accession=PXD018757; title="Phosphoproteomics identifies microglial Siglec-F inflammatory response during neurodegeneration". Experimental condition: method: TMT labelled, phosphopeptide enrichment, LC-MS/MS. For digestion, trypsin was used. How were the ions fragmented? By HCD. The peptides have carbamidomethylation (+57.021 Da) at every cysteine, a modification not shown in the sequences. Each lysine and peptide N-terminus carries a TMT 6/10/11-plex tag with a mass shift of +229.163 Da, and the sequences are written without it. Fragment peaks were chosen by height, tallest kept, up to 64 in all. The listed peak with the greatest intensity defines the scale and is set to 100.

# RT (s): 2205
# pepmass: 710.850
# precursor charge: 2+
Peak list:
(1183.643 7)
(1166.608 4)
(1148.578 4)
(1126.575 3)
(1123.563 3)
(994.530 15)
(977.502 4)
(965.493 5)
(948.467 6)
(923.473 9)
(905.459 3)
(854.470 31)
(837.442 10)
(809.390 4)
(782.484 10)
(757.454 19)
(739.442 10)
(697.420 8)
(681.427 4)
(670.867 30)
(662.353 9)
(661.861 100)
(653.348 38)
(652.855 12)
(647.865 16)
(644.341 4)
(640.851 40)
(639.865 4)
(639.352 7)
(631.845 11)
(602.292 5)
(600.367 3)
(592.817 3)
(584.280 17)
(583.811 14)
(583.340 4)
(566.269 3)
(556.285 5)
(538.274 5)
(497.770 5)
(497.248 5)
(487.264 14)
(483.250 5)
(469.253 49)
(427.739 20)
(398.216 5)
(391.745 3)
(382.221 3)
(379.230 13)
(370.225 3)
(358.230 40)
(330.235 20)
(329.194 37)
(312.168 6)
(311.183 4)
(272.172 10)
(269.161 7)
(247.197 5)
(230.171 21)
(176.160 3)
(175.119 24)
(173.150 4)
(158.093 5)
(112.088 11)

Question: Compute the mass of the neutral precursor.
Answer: 1419.685 Da [(m/z − 1.00728) × 2].

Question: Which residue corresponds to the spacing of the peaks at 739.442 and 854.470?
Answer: A residue mass of 115.027, that of aspartate (D), matches the observed gap of 115.028.

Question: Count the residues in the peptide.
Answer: Number of residues: 10.

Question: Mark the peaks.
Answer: {"y1": 175.119, "y3": 329.194, "b1": 358.230, "b3": 583.340, "b4": 739.442, "b5": 854.470, "b5^2": 427.739, "y1-NH3": 158.093, "y3-H2O": 311.183, "y3-NH3": 312.168, "y4-H3PO4": 398.216, "y5-H3PO4": 469.253, "y6-H3PO4": 584.280, "y9-H3PO4": 965.493, "y9-H3PO4^2": 483.250, "b5-NH3": 837.442, "b7-H3PO4": 994.530, "b7-H3PO4^2": 497.770, "a1": 330.235, "precursor-H3PO4^2": 661.861, "internal-PQR": 382.221, "internal-PQRD": 497.248, "Imm-R-NH3": 112.088, "cleaved tag": 230.171}

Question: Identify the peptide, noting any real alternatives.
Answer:
#1 QPQRDAS(+79.97)PGR [0.99]

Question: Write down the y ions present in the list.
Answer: y1 and y3.

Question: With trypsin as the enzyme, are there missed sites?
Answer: 1; cleavage was missed after R4.

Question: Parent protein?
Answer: Synapsin-1 (Syn1, O88935), residues 421 to 430.